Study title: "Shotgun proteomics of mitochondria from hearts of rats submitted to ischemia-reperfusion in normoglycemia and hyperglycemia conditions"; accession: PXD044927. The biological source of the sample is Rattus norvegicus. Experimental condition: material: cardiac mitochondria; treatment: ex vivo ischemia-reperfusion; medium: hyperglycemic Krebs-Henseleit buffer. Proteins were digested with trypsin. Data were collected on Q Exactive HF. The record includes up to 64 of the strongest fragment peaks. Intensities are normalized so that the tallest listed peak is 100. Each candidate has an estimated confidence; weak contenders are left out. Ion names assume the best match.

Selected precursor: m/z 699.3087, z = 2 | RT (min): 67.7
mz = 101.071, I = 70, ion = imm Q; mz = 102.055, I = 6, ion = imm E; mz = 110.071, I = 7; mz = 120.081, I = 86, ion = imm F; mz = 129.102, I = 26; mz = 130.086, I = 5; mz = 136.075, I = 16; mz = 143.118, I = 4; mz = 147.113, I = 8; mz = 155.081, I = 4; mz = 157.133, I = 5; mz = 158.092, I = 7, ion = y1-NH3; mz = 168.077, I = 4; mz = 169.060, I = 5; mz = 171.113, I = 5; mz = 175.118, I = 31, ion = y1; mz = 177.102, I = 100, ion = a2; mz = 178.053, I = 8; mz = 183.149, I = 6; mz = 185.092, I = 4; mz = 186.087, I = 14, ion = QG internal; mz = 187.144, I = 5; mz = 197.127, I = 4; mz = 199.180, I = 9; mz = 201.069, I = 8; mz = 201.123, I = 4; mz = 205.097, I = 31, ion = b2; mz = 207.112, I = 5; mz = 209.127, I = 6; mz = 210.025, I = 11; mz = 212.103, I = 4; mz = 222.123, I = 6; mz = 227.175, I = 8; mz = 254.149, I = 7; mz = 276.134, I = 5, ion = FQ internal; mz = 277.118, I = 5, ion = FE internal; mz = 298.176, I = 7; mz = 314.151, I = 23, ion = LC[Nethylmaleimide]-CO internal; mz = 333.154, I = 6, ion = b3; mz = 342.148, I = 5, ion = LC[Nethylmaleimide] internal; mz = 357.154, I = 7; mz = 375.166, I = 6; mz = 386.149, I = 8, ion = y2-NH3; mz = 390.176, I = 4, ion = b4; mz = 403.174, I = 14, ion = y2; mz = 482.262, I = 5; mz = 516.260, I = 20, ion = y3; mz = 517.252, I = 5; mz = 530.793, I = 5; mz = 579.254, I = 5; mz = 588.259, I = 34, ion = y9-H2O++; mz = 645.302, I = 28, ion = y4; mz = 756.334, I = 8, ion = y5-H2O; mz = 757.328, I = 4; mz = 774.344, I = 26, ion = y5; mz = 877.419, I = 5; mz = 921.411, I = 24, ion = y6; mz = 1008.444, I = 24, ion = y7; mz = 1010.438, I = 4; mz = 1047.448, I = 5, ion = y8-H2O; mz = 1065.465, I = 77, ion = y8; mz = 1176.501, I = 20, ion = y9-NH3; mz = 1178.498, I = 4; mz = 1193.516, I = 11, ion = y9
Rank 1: GFQGSFEELC[Nethylmaleimide]R (0.99)
Mods: N-ethylmaleimide on C10
Calculated monoisotopic mass: 1396.6082 Da
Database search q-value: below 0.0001
Organism: Rattus norvegicus